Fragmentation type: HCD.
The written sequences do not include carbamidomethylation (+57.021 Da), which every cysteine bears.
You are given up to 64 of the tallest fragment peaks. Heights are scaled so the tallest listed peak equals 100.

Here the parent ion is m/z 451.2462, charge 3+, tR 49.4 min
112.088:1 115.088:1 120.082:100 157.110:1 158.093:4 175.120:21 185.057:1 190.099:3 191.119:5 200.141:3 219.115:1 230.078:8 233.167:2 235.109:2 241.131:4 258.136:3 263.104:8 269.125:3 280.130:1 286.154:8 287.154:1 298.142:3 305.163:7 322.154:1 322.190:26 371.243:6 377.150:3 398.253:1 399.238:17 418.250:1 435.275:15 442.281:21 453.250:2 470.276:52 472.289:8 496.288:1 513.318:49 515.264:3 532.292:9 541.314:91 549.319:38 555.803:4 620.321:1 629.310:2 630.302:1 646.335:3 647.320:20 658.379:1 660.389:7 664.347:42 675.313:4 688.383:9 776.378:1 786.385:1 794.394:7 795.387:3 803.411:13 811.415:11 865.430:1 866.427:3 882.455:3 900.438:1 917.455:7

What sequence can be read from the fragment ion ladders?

Precursor (3+) at m/z 451.2462: neutral mass 1350.717 Da.

y series, reading in from the C-terminus, initial value water plus a proton (19.018):
y1 175.120: +156.102 = R
y2 322.190: +147.070 = F
y3 435.275: +113.085 = L/I
y4 549.319: +114.044 = N
y5 664.347: +115.028 = D
y6 811.415: +147.068 = F
y7 882.455: +71.040 = A
Beyond the last y ion, up to the whole peptide (MH+): 469.27 = a stretch of undetermined residues

b series read N-terminus first; origin at a proton (1.007):
b2 286.154: +285.147 = a gap consistent with E + R, or V + W
b3 399.238: +113.084 = L/I
b4 470.276: +71.038 = A
b5 541.314: +71.038 = A
b6 688.383: +147.069 = F
b7 803.411: +115.028 = D
b8 917.455: +114.044 = N
Between the last b ion and the whole peptide (MH+ - H2O): 416.26 = a stretch of undetermined residues

What the steps support is (285.147 Da)LAAFDNLFR; they leave the rest open. Read L as L or I.

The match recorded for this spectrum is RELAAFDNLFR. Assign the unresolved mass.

The gap of 285.147 is RE, calculated 285.144.
The whole peptide comes to 1350.704 Da, against 1350.717 measured.

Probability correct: 0.99
Assignments: 120.08 (immonium F), 541.31 (b5), 470.28 (b4), 513.32 (a5), 664.35 (y5), 549.32 (y4), 322.19 (y2), 442.28 (a4), 175.12 (y1), 647.32 (y5-NH3), 399.24 (b3), 435.28 (y3), 803.41 (b7), 811.42 (y6), 532.29 (y4-NH3), 688.38 (b6), 230.08 (int. DN), 263.10 (int. FD), 286.15 (b2), 917.46 (b8), 305.16 (y2-NH3), 794.39 (y6-NH3), 660.39 (a6), 371.24 (a3), 191.12 (b3-H2O++), 158.09 (y1-NH3), 269.13 (b2-NH3), 882.46 (y7), 646.34 (y5-H2O), 377.15 (int. FDN), 235.11 (int. FD-CO), 453.25 (b4-NH3), 112.09 (immonium R-NH3), 157.11 (y1-H2O), 219.12 (int. AF), 865.43 (y7-NH3), 786.39 (b7-NH3), 418.25 (y3-NH3)